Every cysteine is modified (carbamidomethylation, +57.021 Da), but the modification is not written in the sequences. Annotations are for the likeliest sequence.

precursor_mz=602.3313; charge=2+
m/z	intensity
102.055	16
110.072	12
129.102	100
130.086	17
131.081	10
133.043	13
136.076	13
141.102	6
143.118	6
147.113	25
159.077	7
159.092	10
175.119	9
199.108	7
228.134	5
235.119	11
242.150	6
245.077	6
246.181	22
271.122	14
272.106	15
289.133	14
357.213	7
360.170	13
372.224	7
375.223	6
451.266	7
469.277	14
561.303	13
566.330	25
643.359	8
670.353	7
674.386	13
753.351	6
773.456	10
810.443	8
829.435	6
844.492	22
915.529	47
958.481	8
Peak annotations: 147.113 = y1 +K | 246.181 = y2 +V | 375.223 = y3 +E | 561.303 = y4 +W | 674.386 = y5 +L | 773.456 = y6 +V | 844.492 = y7 +A | 915.529 = y8 +A | 289.133 = b2 +CK | 360.170 = b3 +A | 643.359 = b6 +AVL | 829.435 = b7 +W | 958.481 = b8 +E | 129.102 = y1-H2O | 130.086 = y1-NH3 | 357.213 = y3-H2O | 271.122 = b2-H2O | 272.106 = b2-NH3 | 133.043 = a1 | 242.150 = internal-AAV | 102.055 = imm(E) | 159.092 = imm(W)
Best candidate: CKAAVLWEVK - 0.99
Formula: C55H90N14O14S | Calculated monoisotopic mass: 1202.6482 Da | Precursor mass error: -0.1 ppm | Explained intensity: 71% | Cleavages seen: 8 of 9 | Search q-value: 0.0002 | From protein: All-trans-retinol dehydrogenase [NAD(+)] ADH1B (ADH1B, P00325) | Taxon: Homo sapiens | Order taken from the database: C1-K2

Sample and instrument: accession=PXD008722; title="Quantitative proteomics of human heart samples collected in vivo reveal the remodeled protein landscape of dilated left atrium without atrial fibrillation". The sample comes from Homo sapiens. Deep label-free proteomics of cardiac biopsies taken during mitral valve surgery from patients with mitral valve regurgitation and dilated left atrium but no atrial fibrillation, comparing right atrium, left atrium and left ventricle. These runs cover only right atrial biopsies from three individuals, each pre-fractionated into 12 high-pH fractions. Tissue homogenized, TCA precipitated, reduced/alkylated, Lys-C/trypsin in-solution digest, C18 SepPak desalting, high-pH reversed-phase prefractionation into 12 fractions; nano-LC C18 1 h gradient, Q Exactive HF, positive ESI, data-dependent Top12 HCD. Sample conditions: material: right atrium biopsy; clinical group: mitral valve regurgitation; fraction: 11. The digesting enzyme was trypsin. Spectra were acquired by HCD fragmentation.